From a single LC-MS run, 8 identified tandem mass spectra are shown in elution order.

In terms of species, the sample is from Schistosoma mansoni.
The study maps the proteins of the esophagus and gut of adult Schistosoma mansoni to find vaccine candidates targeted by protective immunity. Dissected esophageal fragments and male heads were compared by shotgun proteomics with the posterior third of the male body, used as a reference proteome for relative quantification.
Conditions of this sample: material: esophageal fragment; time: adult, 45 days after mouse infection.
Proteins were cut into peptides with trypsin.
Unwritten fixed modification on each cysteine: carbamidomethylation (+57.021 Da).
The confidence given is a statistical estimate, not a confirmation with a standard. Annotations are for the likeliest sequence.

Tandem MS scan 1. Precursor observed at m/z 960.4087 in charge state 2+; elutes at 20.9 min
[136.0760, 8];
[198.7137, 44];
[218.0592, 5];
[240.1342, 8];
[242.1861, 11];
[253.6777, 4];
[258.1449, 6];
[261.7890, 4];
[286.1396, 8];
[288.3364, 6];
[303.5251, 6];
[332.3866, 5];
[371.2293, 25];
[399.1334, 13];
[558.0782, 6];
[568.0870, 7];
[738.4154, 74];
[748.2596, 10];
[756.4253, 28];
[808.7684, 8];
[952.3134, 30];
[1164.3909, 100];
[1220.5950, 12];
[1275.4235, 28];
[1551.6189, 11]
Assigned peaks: imm. Y = 136.0760, internal CG = 218.0592, internal KE-H2O = 240.1342, b2+ = 242.1861, internal KE = 258.1449, b3+ = 371.2293, y3+ = 399.1334, b6-H2O+ = 738.4154, b6+ = 756.4253, y8+ = 952.3134, y10+ = 1164.3909, b10+ = 1220.5950, y11-NH3+ = 1275.4235
Ranked matches:
1. LKEEKQPDHDGDECGY, 0.90
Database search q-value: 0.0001
Neutral mass: 1918.803 Da

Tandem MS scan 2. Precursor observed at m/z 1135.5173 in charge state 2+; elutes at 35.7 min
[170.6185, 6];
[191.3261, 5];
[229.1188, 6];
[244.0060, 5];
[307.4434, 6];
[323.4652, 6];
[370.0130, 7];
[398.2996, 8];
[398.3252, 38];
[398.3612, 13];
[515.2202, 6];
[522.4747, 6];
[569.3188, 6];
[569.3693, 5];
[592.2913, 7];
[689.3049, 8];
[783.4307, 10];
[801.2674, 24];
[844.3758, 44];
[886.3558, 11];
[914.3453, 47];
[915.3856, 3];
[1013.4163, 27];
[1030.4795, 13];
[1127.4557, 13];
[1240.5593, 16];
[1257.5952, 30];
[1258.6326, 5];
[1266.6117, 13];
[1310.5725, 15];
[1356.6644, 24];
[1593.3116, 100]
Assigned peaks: b2+ = 229.1188, y6+ = 592.2913, y7-H2O+ = 689.3049, b6+ = 801.2674, y8+ = 844.3758, a7+ = 886.3558, b7+ = 914.3453, b8+ = 1013.4163, y10+ = 1030.4795, b9+ = 1127.4557, b10+ = 1240.5593, y12+ = 1257.5952, b11-NH3+ = 1310.5725, y13+ = 1356.6644
Ranked matches:
1. VEDCCHLVNISVHDGTESAK, 0.90
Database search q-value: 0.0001
Neutral mass: 2269.020 Da

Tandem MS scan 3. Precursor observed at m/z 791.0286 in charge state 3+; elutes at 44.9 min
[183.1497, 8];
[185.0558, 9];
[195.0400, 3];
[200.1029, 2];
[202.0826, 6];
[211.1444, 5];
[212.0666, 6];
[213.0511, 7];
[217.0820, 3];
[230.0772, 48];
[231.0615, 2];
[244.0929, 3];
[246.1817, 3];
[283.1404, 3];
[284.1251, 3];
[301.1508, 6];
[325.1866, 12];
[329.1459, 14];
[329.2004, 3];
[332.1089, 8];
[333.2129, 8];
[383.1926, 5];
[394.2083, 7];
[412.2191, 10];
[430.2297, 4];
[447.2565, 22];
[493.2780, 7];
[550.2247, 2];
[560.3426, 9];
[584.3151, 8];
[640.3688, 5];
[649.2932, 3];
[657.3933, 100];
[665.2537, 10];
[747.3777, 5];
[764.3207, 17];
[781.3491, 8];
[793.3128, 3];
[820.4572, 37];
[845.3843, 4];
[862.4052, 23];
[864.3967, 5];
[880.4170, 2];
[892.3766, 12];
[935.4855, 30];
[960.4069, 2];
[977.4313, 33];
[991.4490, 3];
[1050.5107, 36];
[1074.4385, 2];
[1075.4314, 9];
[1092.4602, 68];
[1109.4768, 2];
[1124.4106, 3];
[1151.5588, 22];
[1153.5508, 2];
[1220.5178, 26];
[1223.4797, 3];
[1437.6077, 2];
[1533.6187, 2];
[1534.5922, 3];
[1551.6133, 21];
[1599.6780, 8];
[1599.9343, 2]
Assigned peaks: internal PI-CO = 183.1497, a2+ = 202.0826, internal PI = 211.1444, b2-H2O+ = 212.0666, b2-NH3+ = 213.0511, internal TD = 217.0820, b2+ = 230.0772, internal DD = 231.0615, internal DQ = 244.0929, y2+ = 246.1817, a3+ = 301.1508, internal PIN = 325.1866, b3+ = 329.1459, y6++ = 329.2004, internal TDD = 332.1089, y3+ = 333.2129, internal PINS = 412.2191, y4-NH3+ = 430.2297, y4+ = 447.2565, internal RYDD = 550.2247, y5+ = 560.3426, b5+ = 584.3151, y6-NH3+ = 640.3688, y6+ = 657.3933, b6+ = 747.3777, y7+ = 820.4572, b7-NH3+ = 845.3843, b7+ = 862.4052, y8+ = 935.4855, b8-NH3+ = 960.4069, b8+ = 977.4313, y9+ = 1050.5107, b9-NH3+ = 1075.4314, b9+ = 1092.4602, y10+ = 1151.5588, b10+ = 1220.5178, b13-H2O+ = 1533.6187, b13-NH3+ = 1534.5922, b13+ = 1551.6133
Ranked matches:
1. DNVVRYDDDQTDDYPINSVK, 0.99
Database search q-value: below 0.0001
Neutral mass: 2370.064 Da

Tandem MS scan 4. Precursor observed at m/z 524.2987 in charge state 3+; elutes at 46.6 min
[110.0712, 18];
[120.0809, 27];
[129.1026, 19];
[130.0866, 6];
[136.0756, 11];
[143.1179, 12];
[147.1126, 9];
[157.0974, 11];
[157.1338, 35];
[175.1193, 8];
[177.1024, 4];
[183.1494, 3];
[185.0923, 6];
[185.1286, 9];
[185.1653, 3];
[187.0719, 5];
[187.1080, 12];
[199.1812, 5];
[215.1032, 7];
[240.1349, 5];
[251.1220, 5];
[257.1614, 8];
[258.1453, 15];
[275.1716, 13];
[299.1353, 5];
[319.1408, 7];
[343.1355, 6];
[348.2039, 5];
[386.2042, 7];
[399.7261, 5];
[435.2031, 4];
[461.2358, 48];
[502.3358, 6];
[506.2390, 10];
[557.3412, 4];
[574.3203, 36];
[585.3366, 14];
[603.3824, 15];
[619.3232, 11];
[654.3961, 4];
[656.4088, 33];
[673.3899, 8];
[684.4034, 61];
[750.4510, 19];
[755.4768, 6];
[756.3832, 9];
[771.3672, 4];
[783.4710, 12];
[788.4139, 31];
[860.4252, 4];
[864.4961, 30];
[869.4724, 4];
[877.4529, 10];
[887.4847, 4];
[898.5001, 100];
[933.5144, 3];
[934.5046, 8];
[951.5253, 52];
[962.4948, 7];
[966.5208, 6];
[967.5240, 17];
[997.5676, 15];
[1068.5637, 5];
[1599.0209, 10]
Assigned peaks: y1-H2O+ = 129.1026, y1-NH3+ = 130.0866, y1+ = 147.1126, internal GE = 187.0719, internal SV = 187.1080, a2+ = 199.1812, internal VD = 215.1032, y2-H2O+ = 257.1614, y2-NH3+ = 258.1453, y2+ = 275.1716, y3-H2O+ = 386.2042, y4+ = 461.2358, a5+ = 557.3412, y5+ = 574.3203, b5+ = 585.3366, a6+ = 656.4088, y6+ = 673.3899, b6+ = 684.4034, a7+ = 755.4768, b7+ = 783.4710, y7+ = 788.4139, y8-H2O+ = 869.4724, y8+ = 887.4847, b8+ = 898.5001, b9+ = 997.5676
Ranked matches:
1. LIRDSVVDVIGEQK, 0.99
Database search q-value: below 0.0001
Neutral mass: 1569.874 Da

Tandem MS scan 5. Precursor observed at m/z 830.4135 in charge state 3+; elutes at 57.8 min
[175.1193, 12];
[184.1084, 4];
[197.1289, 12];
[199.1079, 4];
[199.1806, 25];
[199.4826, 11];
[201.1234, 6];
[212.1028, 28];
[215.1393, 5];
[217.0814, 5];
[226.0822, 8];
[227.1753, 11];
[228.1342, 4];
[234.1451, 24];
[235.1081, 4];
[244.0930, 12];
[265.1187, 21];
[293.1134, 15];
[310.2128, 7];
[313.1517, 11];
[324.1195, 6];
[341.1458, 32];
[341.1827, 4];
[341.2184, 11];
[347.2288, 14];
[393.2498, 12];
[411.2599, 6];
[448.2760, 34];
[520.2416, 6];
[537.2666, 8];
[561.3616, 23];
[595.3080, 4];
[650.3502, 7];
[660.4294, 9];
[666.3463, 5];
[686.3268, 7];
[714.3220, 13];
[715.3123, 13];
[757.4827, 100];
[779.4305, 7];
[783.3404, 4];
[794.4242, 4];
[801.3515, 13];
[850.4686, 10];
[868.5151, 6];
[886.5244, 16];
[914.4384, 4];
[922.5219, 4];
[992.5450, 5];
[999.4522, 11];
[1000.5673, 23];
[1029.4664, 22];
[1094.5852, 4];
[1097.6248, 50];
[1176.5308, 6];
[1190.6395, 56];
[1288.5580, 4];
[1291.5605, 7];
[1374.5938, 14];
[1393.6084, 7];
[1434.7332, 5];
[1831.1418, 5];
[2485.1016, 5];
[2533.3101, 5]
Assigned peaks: internal PN-CO = 184.1084, internal PV = 197.1289, internal TP = 199.1079, internal SI = 201.1234, internal PN = 212.1028, internal IT = 215.1393, internal DT = 217.0814, internal NE-H2O = 226.0822, internal NL = 228.1342, y2+ = 234.1451, internal NE = 244.0930, a2+ = 265.1187, b2+ = 293.1134, internal PVI = 310.2128, internal TPN = 313.1517, internal PNE = 341.1458, y3+ = 347.2288, internal PVIT = 411.2599, y4+ = 448.2760, internal PNEPV = 537.2666, y5+ = 561.3616, internal PNEPVI = 650.3502, y6+ = 660.4294, a6+ = 686.3268, b6+ = 714.3220, y7+ = 757.4827, b7-H2O+ = 783.3404, b7+ = 801.3515, y8-H2O+ = 868.5151, y8+ = 886.5244, b8+ = 914.4384, y9+ = 1000.5673, b9+ = 1029.4664, y10+ = 1097.6248, b10+ = 1176.5308, b11+ = 1291.5605, b12-H2O+ = 1374.5938
Ranked matches:
1. YEGNLHSIDFDTPNEPVITLSK, 0.99
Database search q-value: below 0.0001
Neutral mass: 2488.219 Da

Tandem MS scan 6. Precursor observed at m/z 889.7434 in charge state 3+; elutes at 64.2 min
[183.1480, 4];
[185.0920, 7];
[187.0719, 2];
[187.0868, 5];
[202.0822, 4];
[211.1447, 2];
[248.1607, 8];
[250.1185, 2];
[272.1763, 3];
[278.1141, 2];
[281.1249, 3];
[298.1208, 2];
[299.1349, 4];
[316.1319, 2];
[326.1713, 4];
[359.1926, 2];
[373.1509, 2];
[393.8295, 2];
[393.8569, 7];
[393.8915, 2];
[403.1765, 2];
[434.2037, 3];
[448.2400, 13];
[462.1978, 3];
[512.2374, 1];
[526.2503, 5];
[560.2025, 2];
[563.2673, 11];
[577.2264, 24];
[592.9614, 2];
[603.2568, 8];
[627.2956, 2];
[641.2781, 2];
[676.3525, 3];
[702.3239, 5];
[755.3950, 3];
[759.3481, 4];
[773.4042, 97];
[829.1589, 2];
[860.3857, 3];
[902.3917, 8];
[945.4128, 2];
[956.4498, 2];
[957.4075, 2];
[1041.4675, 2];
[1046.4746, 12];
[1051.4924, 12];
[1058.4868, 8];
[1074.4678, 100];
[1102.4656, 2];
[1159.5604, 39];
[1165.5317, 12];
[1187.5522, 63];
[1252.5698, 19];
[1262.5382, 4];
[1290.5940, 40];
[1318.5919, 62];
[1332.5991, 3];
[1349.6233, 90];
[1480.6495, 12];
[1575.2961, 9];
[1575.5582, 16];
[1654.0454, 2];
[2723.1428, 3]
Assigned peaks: internal PI-CO = 183.1480, internal PS = 185.0920, internal GE = 187.0719, internal SN = 202.0822, internal PI = 211.1447, y2+ = 248.1607, internal NY-CO = 250.1185, internal NY = 278.1141, internal PSN-H2O = 281.1249, internal EW-H2O = 298.1208, internal PSN = 299.1349, internal EW = 316.1319, internal DPI = 326.1713, y3-H2O+ = 359.1926, internal GEW = 373.1509, b3+ = 403.1765, y4+ = 448.2400, internal PSNY = 462.1978, y9++ = 526.2503, y5+ = 563.2673, internal PSNYD = 577.2264, b5+ = 603.2568, internal PIDAET = 627.2956, y6+ = 676.3525, b6+ = 702.3239, y7-H2O+ = 755.3950, b7+ = 759.3481, y7+ = 773.4042, a9+ = 1046.4746, y9+ = 1051.4924, b9+ = 1074.4678, a10+ = 1159.5604, y10+ = 1165.5317, b10+ = 1187.5522, y11+ = 1252.5698, a11+ = 1290.5940, b11+ = 1318.5919, y12-NH3+ = 1332.5991, y12+ = 1349.6233
Ranked matches:
1. MDRAEVGEWIMPSNYDPIDAETK, 0.99
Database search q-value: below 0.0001
Neutral mass: 2666.208 Da

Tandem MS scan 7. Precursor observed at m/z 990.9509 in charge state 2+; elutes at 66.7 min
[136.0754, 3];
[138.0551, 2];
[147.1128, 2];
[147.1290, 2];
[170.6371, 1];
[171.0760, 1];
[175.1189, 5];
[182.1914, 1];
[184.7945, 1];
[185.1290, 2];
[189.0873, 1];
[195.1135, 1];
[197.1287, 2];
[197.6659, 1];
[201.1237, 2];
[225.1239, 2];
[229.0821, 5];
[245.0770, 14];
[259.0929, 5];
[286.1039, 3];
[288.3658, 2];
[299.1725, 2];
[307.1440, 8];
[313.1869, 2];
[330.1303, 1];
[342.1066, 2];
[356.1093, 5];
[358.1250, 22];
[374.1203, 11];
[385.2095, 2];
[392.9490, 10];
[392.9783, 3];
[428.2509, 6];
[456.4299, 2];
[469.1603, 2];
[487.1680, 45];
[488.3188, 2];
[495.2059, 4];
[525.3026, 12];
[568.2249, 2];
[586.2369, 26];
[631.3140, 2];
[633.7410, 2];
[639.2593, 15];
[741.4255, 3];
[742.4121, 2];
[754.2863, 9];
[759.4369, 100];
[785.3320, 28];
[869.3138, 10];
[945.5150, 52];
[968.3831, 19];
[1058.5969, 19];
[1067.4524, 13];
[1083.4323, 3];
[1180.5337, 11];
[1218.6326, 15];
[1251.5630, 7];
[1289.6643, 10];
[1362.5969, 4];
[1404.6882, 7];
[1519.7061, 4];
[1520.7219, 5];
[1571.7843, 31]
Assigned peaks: b2-H2O+ = 171.0760, y1+ = 175.1189, b2+ = 189.0873, b3-H2O+ = 286.1039, internal PSSL = 385.2095, y4+ = 488.3188, y7-H2O+ = 741.4255, y7-NH3+ = 742.4121, y7+ = 759.4369, y8+ = 945.5150, y9+ = 1058.5969, y10+ = 1218.6326, y11+ = 1289.6643, y12+ = 1404.6882, y13+ = 1519.7061, y13+ 13C = 1520.7219
Ranked matches:
1. TSDSADDACLWPSSLLSR, 0.99
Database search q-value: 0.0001
Neutral mass: 1979.887 Da

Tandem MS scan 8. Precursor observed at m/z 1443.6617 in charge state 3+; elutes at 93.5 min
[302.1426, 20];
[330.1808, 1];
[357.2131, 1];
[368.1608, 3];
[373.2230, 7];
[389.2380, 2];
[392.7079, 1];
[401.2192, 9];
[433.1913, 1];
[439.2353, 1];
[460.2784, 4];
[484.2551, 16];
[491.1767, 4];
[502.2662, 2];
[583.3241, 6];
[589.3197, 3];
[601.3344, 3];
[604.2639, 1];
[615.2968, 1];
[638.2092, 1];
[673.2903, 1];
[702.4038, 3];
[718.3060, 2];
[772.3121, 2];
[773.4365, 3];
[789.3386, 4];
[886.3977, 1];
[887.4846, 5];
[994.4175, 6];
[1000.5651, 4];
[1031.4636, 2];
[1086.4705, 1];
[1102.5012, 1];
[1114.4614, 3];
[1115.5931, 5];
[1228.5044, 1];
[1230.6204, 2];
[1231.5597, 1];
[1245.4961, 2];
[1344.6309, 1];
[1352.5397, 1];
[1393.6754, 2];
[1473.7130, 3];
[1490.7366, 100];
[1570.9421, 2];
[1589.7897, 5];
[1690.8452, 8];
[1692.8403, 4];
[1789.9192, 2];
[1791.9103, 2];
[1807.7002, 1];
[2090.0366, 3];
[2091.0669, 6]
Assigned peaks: b4+ = 357.2131, y3+ = 389.2380, internal PGFV = 401.2192, internal GPFM = 433.1913, y4+ = 460.2784, internal PYDD = 491.1767, internal PGFVT = 502.2662, y5+ = 589.3197, internal PGFVTV = 601.3344, internal PYDDL = 604.2639, b7-H2O+ = 673.2903, y6+ = 702.4038, internal PYDDLN = 718.3060, y7+ = 773.4365, y8+ = 887.4846, b10+ = 994.4175, y9+ = 1000.5651, y10+ = 1115.5931, y11+ = 1230.6204, b13+ = 1352.5397, y12+ = 1393.6754, y13-NH3+ = 1473.7130, y13+ = 1490.7366, y14+ = 1589.7897, y15+ = 1690.8452, y16+ = 1789.9192, y19+ = 2091.0669
Ranked matches:
1. TLAACSSSTDPTCYSGFGPFMPGFVTVPYDDLNALEAELK, 0.90
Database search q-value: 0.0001
Neutral mass: 4327.963 Da